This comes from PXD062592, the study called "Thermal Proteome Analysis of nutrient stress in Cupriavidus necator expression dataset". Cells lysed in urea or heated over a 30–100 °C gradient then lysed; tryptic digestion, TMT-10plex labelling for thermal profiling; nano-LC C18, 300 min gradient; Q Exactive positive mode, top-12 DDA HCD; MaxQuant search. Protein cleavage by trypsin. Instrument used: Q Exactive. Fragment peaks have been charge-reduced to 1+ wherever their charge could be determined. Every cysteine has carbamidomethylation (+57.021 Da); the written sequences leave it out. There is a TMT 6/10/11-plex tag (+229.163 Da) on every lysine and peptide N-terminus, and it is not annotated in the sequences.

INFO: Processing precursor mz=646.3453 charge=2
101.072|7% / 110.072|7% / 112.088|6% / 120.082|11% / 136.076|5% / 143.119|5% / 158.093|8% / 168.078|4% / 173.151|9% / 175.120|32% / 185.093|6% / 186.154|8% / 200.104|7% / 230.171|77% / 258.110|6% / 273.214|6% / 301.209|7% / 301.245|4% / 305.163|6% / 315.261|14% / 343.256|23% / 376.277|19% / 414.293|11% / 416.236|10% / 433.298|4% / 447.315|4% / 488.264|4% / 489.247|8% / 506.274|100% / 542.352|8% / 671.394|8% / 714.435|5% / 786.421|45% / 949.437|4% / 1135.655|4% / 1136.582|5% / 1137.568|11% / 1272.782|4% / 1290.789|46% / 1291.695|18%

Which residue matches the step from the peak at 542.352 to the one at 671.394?
Between the peaks lies a gap of 129.042, matching glutamate (E), for which the residue mass is 129.043.

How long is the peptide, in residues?
It has 9 residues.

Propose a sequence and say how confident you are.
1) LAQEDPSFR, high, 99%

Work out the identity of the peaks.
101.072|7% immonium Q / 110.072|7% none / 112.088|6% immonium R-NH3 / 120.082|11% immonium F / 136.076|5% none / 143.119|5% none / 158.093|8% y1-NH3 / 168.078|4% none / 173.151|9% none / 175.120|32% y1 / 185.093|6% internal PS / 186.154|8% none / 200.104|7% internal AQ / 230.171|77% tag ion / 258.110|6% internal QE / 273.214|6% none / 301.209|7% none / 301.245|4% none / 305.163|6% y2-NH3 / 315.261|14% a1 / 343.256|23% b1 / 376.277|19% none / 414.293|11% b2 / 416.236|10% none / 433.298|4% none / 447.315|4% none / 488.264|4% y4-H2O / 489.247|8% y4-NH3 / 506.274|100% y4 / 542.352|8% b3 / 671.394|8% b4 / 714.435|5% none / 786.421|45% b5 / 949.437|4% y8 / 1135.655|4% none / 1136.582|5% none / 1137.568|11% none / 1272.782|4% none / 1290.789|46% none / 1291.695|18% precursor

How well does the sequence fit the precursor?
Calculated m/z: 646.3458; error: -0.8 ppm.

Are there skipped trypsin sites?
None.

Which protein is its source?
Elongation factor G (fusA, A0A1K0ISR6), residues 436 to 444.